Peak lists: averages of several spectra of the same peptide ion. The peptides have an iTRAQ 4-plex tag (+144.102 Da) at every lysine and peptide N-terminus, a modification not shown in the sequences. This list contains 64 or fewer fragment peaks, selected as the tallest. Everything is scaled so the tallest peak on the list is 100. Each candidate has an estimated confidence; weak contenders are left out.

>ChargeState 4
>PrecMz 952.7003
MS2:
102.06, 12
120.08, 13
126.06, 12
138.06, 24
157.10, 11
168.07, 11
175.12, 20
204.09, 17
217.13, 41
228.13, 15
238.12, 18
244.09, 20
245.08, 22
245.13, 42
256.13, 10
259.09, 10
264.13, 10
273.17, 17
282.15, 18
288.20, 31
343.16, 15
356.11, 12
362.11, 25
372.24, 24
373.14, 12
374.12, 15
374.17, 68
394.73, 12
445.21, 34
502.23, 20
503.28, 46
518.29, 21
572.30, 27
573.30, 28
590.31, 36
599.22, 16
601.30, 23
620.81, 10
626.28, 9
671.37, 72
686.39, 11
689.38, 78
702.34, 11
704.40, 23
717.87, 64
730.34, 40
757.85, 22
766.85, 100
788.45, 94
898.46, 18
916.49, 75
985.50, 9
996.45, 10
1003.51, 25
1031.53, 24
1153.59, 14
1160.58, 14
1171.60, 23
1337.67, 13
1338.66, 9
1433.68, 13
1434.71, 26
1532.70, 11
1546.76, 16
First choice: QVMSVVQDEESGLPFEAGVEPPS[+79.9663]PASPDSVTELR 55% or QVMSVVQDEESGLPFEAGVEPPSPAS[+79.9663]PDSVTELR 35% or QVMSVVQDEESGLPFEAGVEPPSPASPDS[+79.9663]VTELR 5%
The fragments leave the site open.
Source protein: Protein Niban 2 (Niban2, Q8R1F1)
Residues: 625-658
Taxon: Mus musculus
Fragment assignments for the leading candidate:
immonium E 102.06
immonium F 120.08
internal GV 157.10
y1 175.12
internal PF-CO 217.13
internal VQ 228.13
internal PAS-H2O 238.12
internal QD 244.09
internal DE 245.08
internal PF 245.13
internal PAS 256.13
internal EE 259.09
b1 273.17
y2 288.20
internal VQD 343.16
internal DEE-H2O 356.11
internal PPS[+79.9663] 362.11
b2 372.24
internal QDE 373.14
internal DEE 374.12
internal PFE 374.17
internal PFEA 445.21
internal PFEAG 502.23
b3 503.28
y4 518.29
b4-H2O 572.30
b4 590.31
internal PFEAGV 601.30
y12-H3PO4^2+ 620.81
b5-H2O 671.37
y6-H2O 686.39
b5 689.38
y6 704.40
y14-H3PO4^2+ 717.87
y14-H2O^2+ 757.85
y14^2+ 766.85
b6 788.45
y9-H2O 985.50
y9 1003.51
b8 1031.53
y11-H2O 1153.59
b9 1160.58
y11 1171.60
y13-H3PO4 1337.67
y13-H3PO4 M+1 1338.66
b12 1433.68
y14-H3PO4 1434.71
y14 1532.70
b13 1546.76

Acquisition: Organism: Mus musculus. Note that fragmentation was by HCD.